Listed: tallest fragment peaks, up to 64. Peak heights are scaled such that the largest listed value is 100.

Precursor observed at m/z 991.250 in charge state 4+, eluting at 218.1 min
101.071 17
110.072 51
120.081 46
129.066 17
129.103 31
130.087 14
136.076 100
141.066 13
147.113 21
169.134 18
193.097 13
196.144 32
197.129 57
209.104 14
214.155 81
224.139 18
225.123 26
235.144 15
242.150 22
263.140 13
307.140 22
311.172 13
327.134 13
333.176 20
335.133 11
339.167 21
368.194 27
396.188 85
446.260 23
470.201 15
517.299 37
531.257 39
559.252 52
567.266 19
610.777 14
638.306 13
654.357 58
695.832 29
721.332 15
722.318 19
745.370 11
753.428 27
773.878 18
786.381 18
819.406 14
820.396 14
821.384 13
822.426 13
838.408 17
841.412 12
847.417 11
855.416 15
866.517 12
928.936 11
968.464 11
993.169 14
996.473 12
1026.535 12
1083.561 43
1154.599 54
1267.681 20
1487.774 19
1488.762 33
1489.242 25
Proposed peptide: QLGGGYYVFPGASHNRFEHSLGVGYLAGC(cam)LVHALGEK selected as M+1
Probability: 85%
Also possible: QLGGGYYVFPGASHN(deam)RFEHSLGVGYLAGC(cam)LVHALGEK - 5%
PTMs: carbamidomethylation on C29 | Elemental formula: C180H266N50O50S | Protein: Deoxynucleoside triphosphate triphosphohydrolase SAMHD1 (SAMHD1, Q9Y3Z3) | Protein positions: 149-185 | Taxon: Homo sapiens | Neutral mass: 3960.971 Da (M+1 peak)
Assigned peaks (top candidate): a1 101.071, imm H 110.072, imm F 120.081, int(GA) 129.066, y1-H2O 129.103, y1-NH3 130.087, imm Y 136.076, y1 147.113, int(HA) 209.104, a2 214.155, b2-H2O 224.139, b2-NH3 225.123, int(YV-CO) 235.144, b2 242.150, int(YV) 263.140, int(YY) 327.134, y3 333.176, int(GGGY) 335.133, b4-NH3 339.167, b5-NH3 396.188, y4 446.260, y5 517.299, b6-NH3 559.252, y6 654.357, b7-H2O 721.332, b7-NH3 722.318, y7 753.428, b8-H2O 820.396, b8-NH3 821.384, y16++ 822.426, b8 838.408, y8 866.517, y9 1026.535, y10 1083.561, y11 1154.599, y12 1267.681, y14 1487.774, y28++ 1488.762

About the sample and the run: Sampled organism(s): Homo sapiens. Conditions of this sample: material: peripheral blood mononuclear cells; treatment: untreated control; extract: cytoplasmic proteins; method: LC-MS/MS, Q Exactive. The protein sample was treated with trypsin for digestion. Fragmentation method: HCD.